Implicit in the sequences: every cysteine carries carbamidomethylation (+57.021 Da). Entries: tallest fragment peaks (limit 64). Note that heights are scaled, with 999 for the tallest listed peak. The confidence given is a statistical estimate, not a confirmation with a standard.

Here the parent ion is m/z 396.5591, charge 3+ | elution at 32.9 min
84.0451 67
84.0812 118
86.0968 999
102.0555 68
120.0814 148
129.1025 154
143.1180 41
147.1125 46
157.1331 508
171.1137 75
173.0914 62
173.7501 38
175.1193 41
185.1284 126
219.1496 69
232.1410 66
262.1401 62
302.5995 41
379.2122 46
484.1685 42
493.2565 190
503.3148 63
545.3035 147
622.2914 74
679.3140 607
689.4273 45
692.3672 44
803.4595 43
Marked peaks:
* 147.1125 = y1
* 262.1401 = y2
* 503.3148 = y4
* 689.4273 = y6
* 803.4595 = y7
* 185.1284 = b2
* 129.1025 = y1-H2O
* 157.1331 = a2
* 84.0451 = Imm-E-H2O
* 84.0812 = Imm-K-NH3
* 86.0968 = Imm-L/I
* 102.0555 = Imm-E
Peptide matches:
  ALEANSVLKDK 0.99
Modified residues: none
Calculated monoisotopic mass: 1186.6558 Da
Bond coverage: 6 of 10
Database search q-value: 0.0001

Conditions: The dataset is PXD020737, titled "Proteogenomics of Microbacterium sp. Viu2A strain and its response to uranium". Sample organism: Microbacterium sp. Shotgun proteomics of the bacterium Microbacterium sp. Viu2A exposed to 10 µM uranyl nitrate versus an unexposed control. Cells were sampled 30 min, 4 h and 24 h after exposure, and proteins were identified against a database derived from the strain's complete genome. Conditions of this sample: strain: Viu2A. Peptides were produced with trypsin as the protease. Run on Q Exactive HF.